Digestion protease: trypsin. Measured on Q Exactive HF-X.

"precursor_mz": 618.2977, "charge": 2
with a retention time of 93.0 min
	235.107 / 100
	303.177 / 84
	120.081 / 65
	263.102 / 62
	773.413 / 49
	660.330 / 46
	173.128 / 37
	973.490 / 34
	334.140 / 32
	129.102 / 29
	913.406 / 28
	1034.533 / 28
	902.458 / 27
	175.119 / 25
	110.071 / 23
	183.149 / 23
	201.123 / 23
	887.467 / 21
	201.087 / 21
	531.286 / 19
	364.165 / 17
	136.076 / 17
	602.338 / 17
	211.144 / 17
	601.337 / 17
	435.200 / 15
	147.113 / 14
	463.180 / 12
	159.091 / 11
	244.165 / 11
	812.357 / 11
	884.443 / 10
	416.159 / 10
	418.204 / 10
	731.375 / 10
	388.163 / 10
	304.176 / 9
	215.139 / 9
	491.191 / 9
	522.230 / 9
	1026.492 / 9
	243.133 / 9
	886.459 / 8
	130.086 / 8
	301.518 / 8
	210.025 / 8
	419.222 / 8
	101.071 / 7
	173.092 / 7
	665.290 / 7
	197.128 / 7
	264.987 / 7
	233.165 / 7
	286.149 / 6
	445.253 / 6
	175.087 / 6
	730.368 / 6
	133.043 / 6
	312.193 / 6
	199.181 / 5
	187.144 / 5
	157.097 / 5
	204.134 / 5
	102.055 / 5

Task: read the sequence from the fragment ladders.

Neutral precursor mass: 1234.581 Da, from m/z 618.2977 at charge 2+.

Reading from the C-terminal end, the y series starts at water plus a proton (19.018):
y1 175.119: +156.101 = R
y2 303.177: +128.058 = Q
y3 418.204: +115.027 = D
y4 531.286: +113.082 = L/I
y5 660.330: +129.044 = E
y6 773.413: +113.083 = L/I
y7 902.458: +129.045 = E
y8 973.490: +71.032 = A
MH+ exceeds the last y ion by 262.10, corresponding to possibly D + F, or M + M (order not shown)

From a start of one proton (1.007), the b ions read from the N-terminal end:
b2 263.102: +262.095 = possibly D + F, or M + M (order not shown)
b3 334.140: +71.038 = A
b4 463.180: +129.040 = E

Together the steps give <gap 262.095>AELELDQR, with each open stretch written as its mass. Read L as L or I.

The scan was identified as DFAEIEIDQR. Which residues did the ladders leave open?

- DF: calculated 262.095, observed 262.095
The whole peptide comes to 1234.583 Da, against 1234.581 measured.

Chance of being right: 99%
Fragment ions:
ion	m/z
a2	235.107
y2	303.177
immonium F	120.081
b2	263.102
y6	773.413
y5	660.330
y8	973.490
b3	334.140
y7	902.458
y1	175.119
internal AE	201.087
y4	531.286
b4	463.180
y7-H2O	884.443
y3	418.204
internal EI-CO	215.139
internal EI	243.133
immonium Q	101.071
internal AE-CO	173.092
y2-NH3	286.149
immonium E	102.055